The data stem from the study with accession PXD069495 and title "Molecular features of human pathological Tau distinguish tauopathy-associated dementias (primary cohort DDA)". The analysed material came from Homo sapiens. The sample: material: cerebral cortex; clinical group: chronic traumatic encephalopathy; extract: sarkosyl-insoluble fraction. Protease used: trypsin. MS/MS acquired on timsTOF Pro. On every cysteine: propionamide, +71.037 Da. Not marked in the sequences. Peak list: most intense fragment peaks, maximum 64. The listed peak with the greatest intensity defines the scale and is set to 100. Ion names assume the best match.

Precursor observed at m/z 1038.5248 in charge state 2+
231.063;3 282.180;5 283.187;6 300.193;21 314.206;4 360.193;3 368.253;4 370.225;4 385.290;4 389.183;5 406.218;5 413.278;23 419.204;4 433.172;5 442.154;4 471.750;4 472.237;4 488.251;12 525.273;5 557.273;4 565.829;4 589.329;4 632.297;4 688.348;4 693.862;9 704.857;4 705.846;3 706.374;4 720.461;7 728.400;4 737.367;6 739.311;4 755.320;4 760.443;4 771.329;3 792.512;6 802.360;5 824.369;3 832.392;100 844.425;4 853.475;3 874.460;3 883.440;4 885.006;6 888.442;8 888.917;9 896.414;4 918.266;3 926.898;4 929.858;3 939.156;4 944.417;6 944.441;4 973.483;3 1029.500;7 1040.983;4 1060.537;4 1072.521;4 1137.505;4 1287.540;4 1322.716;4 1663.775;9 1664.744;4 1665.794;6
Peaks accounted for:
282.180  b3-H2O
300.193  b3
314.206  internal SII
413.278  b4
720.461  b7
755.320  y6
832.392  y15 2+
888.917  y16 2+
1663.775  y15
Assignment: VSIIPPIALNSTDSDGFCR (weak)
Observed mass: 2075.035 Da